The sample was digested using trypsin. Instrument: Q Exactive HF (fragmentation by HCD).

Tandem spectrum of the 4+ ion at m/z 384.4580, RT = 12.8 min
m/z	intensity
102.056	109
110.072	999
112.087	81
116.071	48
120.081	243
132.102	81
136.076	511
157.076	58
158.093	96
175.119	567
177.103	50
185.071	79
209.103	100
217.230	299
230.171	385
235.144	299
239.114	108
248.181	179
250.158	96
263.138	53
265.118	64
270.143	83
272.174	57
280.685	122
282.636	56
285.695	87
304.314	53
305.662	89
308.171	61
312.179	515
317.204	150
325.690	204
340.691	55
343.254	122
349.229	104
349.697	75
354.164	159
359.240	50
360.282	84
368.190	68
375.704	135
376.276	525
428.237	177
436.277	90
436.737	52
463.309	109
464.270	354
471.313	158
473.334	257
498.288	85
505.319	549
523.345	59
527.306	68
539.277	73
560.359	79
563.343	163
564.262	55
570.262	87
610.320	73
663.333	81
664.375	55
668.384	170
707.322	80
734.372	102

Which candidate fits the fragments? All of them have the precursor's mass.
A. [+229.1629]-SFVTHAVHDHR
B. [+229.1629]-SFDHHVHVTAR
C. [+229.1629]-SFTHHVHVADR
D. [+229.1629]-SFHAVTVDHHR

Answer: A

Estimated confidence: high, 99%
Labelled peaks: {"110.072": "immonium H", "175.119": "y1", "312.179": "y2", "230.171": "tag ion", "464.270": "b2", "120.081": "immonium F", "563.343": "b3", "317.204": "b1", "734.372": "y6", "158.093": "y1-NH3", "436.277": "a2", "112.087": "immonium R-NH3", "663.333": "y5", "308.171": "int(HAV)", "282.636": "y4²⁺", "664.375": "b4", "564.262": "y4", "436.737": "b6²⁺"}